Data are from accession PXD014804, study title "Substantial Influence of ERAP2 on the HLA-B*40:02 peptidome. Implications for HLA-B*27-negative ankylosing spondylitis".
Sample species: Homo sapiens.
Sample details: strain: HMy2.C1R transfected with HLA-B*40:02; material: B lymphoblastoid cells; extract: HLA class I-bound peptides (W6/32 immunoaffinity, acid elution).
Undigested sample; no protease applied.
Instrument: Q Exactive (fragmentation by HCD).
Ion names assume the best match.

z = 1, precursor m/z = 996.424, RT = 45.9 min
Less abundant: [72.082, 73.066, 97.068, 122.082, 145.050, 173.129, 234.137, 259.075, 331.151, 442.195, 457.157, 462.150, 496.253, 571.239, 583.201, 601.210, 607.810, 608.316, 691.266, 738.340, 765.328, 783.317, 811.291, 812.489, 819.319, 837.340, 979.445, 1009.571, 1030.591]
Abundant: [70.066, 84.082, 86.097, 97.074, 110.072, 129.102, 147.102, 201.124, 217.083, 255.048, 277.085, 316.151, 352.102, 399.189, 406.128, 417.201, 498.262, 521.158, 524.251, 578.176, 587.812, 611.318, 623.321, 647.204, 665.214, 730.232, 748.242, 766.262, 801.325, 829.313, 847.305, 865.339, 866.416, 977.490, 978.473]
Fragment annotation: {"b2": 277.09, "b3": 406.13, "b4": 521.16, "b5": 578.18, "b6": 665.21, "b7": 766.26, "b8": 865.34, "b4-CH4SO": 457.16, "b6-CH4SO": 601.21, "b6-H2O": 647.20, "b7-H2O": 748.24, "b8-CH4SO": 801.33, "b8-H2O": 847.31, "a8": 837.34, "Imm-V": 72.08, "Imm-L/I": 86.10}
Assignment: M[Oxidation]EEDGSTVL, 99%
PTMs: oxidation on M1; Formula: C39H65N9O19S; Intensity explained: 34%; Bonds covered: 7 of 8; Protein match: Transforming acidic coiled-coil-containing protein 1 (TACC1, O75410); Taxon: Homo sapiens; Precursor neutral mass: 995.417 Da